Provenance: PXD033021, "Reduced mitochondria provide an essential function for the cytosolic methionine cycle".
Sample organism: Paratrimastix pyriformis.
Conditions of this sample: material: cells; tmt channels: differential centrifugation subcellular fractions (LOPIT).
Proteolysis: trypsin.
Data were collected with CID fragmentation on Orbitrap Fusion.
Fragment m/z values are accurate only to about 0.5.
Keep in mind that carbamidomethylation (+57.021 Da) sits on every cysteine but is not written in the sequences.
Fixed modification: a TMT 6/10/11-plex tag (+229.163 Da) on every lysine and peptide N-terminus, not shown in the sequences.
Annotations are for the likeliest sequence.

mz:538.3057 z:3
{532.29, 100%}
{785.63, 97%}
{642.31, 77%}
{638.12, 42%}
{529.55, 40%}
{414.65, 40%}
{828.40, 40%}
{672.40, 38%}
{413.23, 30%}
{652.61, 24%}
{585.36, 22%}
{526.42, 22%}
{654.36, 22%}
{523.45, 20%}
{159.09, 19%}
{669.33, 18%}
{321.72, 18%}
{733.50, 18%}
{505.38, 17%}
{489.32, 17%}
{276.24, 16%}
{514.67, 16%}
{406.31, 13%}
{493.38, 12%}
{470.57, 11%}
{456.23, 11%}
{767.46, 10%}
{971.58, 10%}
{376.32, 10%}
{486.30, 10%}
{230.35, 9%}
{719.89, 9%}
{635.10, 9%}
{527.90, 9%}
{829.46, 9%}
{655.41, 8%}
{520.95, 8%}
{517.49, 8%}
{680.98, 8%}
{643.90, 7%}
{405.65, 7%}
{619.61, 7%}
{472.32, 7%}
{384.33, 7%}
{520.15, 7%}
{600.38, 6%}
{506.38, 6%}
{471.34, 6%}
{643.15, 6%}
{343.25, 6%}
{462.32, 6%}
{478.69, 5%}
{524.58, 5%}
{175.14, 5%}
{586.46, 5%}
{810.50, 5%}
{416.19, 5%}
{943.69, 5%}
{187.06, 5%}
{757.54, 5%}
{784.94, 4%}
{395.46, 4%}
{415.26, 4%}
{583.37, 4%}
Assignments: 532.29 (prec-H2O(3+)), 785.63 (b5), 642.31 (y5), 414.65 (y6(2+)), 828.40 (y6), 672.40 (b4), 413.23 (y3), 585.36 (b3), 654.36 (b4-H2O), 159.09 (Imm-W), 669.33 (b9(2+)), 321.72 (y5(2+)), 276.24 (y2), 514.67 (y8(2+)), 456.23 (b2), 767.46 (b5-H2O), 971.58 (b6), 486.30 (b6(2+)), 719.89 (b10(2+)), 527.90 (b7-H2O(2+)), 829.46 (y6 iso1), 655.41 (b4-H2O iso1), 405.65 (y6-H2O(2+)), 384.33 (b5-H2O(2+)), 643.15 (y5 iso1), 343.25 (b1), 462.32 (y7-H2O(2+)), 175.14 (y1), 586.46 (b3 iso1)
Putative peptide: LLESLWTQHTR
Posterior probability: 99%
Modifications: only the fixed ones
Monoisotopic mass: 1611.8936 Da
Mass error: +1.0 ppm
Matched intensity: 63%
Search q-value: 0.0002
Neutral mass: 1611.895 Da
Stretches of unproven order: T7-Q8